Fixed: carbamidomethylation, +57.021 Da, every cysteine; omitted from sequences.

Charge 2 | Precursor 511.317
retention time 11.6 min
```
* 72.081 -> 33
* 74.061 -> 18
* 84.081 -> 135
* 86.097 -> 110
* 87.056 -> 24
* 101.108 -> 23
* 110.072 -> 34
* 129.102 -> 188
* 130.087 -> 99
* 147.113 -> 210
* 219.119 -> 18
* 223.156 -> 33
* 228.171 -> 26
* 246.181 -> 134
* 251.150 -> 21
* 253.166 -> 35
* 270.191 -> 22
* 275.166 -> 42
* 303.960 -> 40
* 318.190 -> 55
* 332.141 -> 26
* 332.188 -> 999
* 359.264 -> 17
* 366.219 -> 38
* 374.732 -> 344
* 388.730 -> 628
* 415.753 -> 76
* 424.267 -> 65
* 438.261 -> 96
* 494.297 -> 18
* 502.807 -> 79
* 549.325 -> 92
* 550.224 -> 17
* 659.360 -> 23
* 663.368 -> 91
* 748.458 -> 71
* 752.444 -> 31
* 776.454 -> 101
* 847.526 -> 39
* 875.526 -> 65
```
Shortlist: {"LRAAHNLVK": "confident"}
Calculated mass: 1020.6192 Da; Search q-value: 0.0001; Source protein: ATP-dependent 6-phosphofructokinase, muscle type (Pfkm, P47857); Observed mass: 1020.619 Da; Residues whose order the peaks leave open: L1-R2, A3-H5
Fragment ions: 72.081 is imm. V, 84.081 is imm. K-NH3, 86.097 is imm. L/I, 87.056 is imm. N, 101.108 is imm. K, 110.072 is imm. H, 129.102 is y1-H2O, 130.087 is y1-NH3, 147.113 is y1, 228.171 is y2-H2O, 246.181 is y2, 253.166 is b2-NH3, 270.191 is b2, 275.166 is b5++, 332.188 is b6++, 359.264 is y3, 388.730 is b7++, 438.261 is b8++, 502.807 is p-NH3++, 549.325 is b5, 663.368 is b6, 748.458 is a7, 752.444 is y7, 776.454 is b7, 847.526 is a8, 875.526 is b8

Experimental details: Organism: Mus musculus. Digestion of the proteins employed trypsin. These are HCD spectra acquired on Q Exactive HF.